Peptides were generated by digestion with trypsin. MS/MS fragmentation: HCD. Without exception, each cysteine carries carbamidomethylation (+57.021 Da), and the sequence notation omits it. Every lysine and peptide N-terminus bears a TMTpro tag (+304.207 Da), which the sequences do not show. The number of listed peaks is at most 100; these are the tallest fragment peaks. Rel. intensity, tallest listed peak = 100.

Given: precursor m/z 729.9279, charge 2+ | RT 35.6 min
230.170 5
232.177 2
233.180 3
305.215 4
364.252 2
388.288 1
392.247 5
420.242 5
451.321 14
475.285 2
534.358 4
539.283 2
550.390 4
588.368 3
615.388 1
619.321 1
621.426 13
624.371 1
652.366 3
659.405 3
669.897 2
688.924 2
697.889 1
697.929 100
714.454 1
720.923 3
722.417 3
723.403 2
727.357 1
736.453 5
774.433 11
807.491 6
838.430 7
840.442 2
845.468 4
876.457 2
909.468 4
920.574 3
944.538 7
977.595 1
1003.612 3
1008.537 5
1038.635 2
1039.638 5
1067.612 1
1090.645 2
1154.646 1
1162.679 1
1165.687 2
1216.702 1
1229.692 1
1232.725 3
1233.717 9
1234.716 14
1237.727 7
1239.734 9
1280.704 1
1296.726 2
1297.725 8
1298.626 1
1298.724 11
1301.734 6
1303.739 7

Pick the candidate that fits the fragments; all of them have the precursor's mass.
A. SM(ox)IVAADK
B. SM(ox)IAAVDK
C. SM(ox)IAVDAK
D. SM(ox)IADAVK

D, that is, SM(ox)IADAVK. The counts of b and y ions that match are 8 for A, 10 for B, 10 for C and 14 for D.

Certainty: confident, 99%
Fragment ions:
697.929  precursor-CH4SO++
451.321  y1+
621.426  y3+
774.433  b5-CH4SO+
838.430  b5+
944.538  b7-CH4SO+
807.491  y5+
1008.537  b7+
736.453  y4+
392.247  b1+
845.468  b6-CH4SO+
909.468  b6+
550.390  y2+
305.215  whole tag
720.923  precursor-H2O++
588.368  b3-CH4SO+
1003.612  y7-CH4SO+
659.405  b4-CH4SO+
652.366  b3+
920.574  y6+
723.403  b4+
539.283  b2+
475.285  b2-CH4SO+
364.252  a1+
624.371  a3+
1067.612  y7+